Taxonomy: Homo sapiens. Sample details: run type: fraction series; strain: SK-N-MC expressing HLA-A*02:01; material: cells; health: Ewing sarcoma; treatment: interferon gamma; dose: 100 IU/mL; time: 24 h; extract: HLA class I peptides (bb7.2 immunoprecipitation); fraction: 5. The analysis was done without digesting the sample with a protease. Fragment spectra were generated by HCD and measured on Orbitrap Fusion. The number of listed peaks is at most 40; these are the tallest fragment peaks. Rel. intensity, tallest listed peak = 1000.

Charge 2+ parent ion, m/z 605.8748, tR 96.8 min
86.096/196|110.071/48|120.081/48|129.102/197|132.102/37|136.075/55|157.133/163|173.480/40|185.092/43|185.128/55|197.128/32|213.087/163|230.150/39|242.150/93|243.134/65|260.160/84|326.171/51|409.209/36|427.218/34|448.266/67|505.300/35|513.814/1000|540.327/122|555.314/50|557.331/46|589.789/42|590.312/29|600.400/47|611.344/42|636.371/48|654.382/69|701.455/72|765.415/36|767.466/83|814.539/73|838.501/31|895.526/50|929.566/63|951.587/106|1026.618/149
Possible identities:
- ALPDLTKVIQL (prob. 99%)
Molecular formula: C56H99N13O16
Monoisotopic mass: 1209.7333 Da
Precursor mass error: +1.5 ppm
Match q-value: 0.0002
Species: Homo sapiens
Observed mass: 1209.735 Da
Stretches of unproven order: A1-L2, K7-V8
Peak labels:
86.096/196 = imm L/I|110.071/48 = ?|120.081/48 = ?|129.102/197 = ?|132.102/37 = y1|136.075/55 = ?|157.133/163 = a2|173.480/40 = ?|185.092/43 = internal PD-28|185.128/55 = b2|197.128/32 = ?|213.087/163 = internal PD|230.150/39 = internal TK|242.150/93 = y2-18|243.134/65 = y2-17|260.160/84 = y2|326.171/51 = internal LPD|409.209/36 = ?|427.218/34 = internal PDLT|448.266/67 = ?|505.300/35 = y9-17^2|513.814/1000 = y9^2|540.327/122 = b10^2|555.314/50 = internal PDLTK|557.331/46 = ?|589.789/42 = ?|590.312/29 = ?|600.400/47 = ?|611.344/42 = b6|636.371/48 = ?|654.382/69 = internal PDLTKV|701.455/72 = y6|765.415/36 = ?|767.466/83 = ?|814.539/73 = y7|838.501/31 = b8|895.526/50 = ?|929.566/63 = y8|951.587/106 = b9|1026.618/149 = y9